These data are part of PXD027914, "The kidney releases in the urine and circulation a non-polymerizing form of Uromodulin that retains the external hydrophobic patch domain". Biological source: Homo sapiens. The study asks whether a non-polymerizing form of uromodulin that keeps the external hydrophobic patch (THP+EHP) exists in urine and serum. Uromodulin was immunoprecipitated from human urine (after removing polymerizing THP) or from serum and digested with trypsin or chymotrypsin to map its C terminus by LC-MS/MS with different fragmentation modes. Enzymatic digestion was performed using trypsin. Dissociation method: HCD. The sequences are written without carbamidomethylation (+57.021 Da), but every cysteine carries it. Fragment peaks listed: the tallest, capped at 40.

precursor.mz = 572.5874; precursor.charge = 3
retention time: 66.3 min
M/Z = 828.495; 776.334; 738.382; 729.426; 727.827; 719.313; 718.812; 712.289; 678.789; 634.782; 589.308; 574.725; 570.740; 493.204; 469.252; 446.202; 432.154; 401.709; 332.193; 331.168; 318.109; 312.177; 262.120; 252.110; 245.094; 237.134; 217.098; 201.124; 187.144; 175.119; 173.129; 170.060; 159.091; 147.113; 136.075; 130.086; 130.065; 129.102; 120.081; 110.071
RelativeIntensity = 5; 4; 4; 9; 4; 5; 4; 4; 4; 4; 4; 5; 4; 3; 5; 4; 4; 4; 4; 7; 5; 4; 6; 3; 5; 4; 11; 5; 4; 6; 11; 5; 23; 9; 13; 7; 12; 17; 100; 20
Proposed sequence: FNWYVDGVEVHNAK with a calcium ion in place of two protons (+37.947 Da) (unlocalised)
Estimated confidence: 0.40
Not ruled out: anything else (0.60)
Precursor neutral mass: 1714.740 Da
Annotation:
110.071	immonium H
120.081	immonium F
129.102	y(1)-H2O
130.086	y(1)-NH3
136.075	immonium Y
147.113	y(1)
159.091	immonium W
201.124	y(2)-NH3
237.134	internal-VH
245.094	b(2)-NH3
252.110	internal-HN
262.120	b(2)
332.193	y(3)
469.252	y(4)
634.782	y(11)^2
718.812	y(12)-H2O^2
719.313	y(12)-NH3^2
727.827	y(12)^2